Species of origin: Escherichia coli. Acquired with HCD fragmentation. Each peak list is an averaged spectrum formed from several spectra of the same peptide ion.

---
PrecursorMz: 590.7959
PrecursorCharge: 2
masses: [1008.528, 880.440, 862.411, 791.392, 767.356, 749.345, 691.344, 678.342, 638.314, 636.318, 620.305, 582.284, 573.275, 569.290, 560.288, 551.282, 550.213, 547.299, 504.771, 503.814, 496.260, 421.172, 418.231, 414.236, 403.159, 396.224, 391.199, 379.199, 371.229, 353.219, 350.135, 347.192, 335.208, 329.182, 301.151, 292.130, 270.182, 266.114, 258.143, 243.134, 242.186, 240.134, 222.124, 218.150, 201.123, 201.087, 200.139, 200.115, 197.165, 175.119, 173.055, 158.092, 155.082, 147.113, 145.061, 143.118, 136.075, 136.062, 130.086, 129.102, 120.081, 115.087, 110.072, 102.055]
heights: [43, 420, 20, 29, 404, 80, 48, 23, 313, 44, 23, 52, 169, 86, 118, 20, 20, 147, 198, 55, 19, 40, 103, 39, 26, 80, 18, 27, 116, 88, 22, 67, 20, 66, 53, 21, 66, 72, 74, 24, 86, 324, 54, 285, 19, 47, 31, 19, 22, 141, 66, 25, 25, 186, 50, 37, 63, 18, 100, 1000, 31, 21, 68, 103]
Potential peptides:
- [+43.0058]-EKLEGYAEAK | 0.99
Modifications: carbamylation on the N-terminus | Molecular formula: C51H81N13O19 | Matched intensity: 70% | Backbone bonds with an ion: 8 of 9 | Protein's organism: Escherichia coli | Stretches of unproven order: G5-Y6
Interpreted peaks: Imm-E 102.055 | y1-H2O 129.102 | y1-NH3 130.086 | Imm-Y 136.075 | a1 145.061 | y1 147.113 | b1 173.055 | y2-H2O 200.139 | internal AE 201.087 | y2-NH3 201.123 | y2 218.150 | internal KL 242.186 | internal LE 243.134 | internal GYA 292.130 | b2 301.151 | y3-H2O 329.182 | y3 347.192 | internal EGY 350.135 | internal KLE-H2O 353.219 | internal KLE 371.229 | b3-H2O 396.224 | b3 414.236 | y4 418.231 | internal EGYA 421.172 | y9-NH3++ 496.260 | y9++ 504.771 | precursor-NH3++ 582.284 | y6-H2O 620.305 | y6 638.314 | y7-H2O 749.345 | y7 767.356 | y8 880.440 | y9 1008.528